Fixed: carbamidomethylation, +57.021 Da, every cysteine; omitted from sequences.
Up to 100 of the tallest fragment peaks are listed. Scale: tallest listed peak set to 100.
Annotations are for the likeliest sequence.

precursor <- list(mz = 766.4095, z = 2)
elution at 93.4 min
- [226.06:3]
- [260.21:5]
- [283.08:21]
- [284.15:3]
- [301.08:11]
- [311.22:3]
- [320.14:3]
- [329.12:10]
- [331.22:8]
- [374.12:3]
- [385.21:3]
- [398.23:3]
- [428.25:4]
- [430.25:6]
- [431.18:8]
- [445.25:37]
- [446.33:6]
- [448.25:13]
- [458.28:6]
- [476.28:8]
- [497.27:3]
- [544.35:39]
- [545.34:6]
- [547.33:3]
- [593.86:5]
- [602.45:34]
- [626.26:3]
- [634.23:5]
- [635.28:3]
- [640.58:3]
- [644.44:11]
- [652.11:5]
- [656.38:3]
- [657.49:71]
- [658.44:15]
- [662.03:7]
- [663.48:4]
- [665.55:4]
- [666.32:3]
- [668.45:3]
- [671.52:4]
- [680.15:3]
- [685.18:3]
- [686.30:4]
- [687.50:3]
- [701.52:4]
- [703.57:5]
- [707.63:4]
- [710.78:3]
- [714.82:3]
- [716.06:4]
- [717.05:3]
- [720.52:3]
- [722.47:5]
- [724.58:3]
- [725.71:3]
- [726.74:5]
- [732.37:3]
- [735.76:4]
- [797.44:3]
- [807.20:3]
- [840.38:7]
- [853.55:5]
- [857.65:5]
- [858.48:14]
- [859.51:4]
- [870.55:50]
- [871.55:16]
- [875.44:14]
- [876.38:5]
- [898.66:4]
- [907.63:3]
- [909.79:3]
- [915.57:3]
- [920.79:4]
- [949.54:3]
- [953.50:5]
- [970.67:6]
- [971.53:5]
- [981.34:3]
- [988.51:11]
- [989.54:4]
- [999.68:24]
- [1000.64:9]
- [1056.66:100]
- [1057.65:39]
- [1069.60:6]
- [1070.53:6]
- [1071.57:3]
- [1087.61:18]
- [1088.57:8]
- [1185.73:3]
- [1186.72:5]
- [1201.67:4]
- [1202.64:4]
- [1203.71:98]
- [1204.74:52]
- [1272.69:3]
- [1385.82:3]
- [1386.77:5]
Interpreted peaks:
260.21: y2 +LK
331.22: y3 +A
445.25: y4 +N
544.35: y5 +V
657.49: y6 +L
870.55: y8 +NV
999.68: y9 +E
1056.66: y10 +G
1203.71: y11 +F
602.45: y11^2+
329.12: b4
476.28: b5 +F
875.44: b9
988.51: b10 +L
1087.61: b11 +V
1201.67: b12 +N
1272.69: b13 +A
1385.82: b14 +L
428.25: y4-NH3
853.55: y8-NH3
1185.73: y11-H2O
1186.72: y11-NH3
311.22: b4-H2O
458.28: b5-H2O
644.44: b7-H2O
858.48: b9-NH3
1069.60: b11-H2O
1070.53: b11-NH3
301.08: a4
448.25: a5
446.33: y4 M+1
545.34: y5 M+1
658.44: y6 M+1
859.51: b9-NH3 M+1
871.55: y8 M+1
876.38: b9 M+1
989.54: b10 M+1
1000.64: y9 M+1
1057.65: y10 M+1
1071.57: b11-NH3 M+1
1088.57: b11 M+1
1204.74: y11 M+1
First choice: GDGVFGENVLVNALK
P(correct): 99%
Elemental formula: C68H110N18O22; Monoisotopic mass: 1530.8042 Da; Precursor error: +0.2 ppm; Explained intensity: 76%; Source protein: DNA ligase (ligA, Q601T8); Residues: 141-155; Taxon: Mesomycoplasma hyopneumoniae; Residues the ladder does not order: G1-V4, N8-V9

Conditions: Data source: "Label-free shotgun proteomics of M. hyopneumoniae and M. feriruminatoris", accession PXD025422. Organisms in this study: Mesomycoplasma hyopneumoniae 232 and Mycoplasma feriruminatoris. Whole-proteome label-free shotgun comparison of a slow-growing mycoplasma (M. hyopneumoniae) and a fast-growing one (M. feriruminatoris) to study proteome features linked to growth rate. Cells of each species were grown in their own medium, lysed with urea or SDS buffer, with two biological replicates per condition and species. Sample details: strain: 232; material: cells; medium: Hayflick medium without glucose with 0.5% sodium pyruvate; time: 48 h growth. Protease: trypsin. Peptides were fragmented with CID and the spectra were recorded on LTQ Orbitrap Velos. MS2 resolution: low (0.5 m/z tolerance).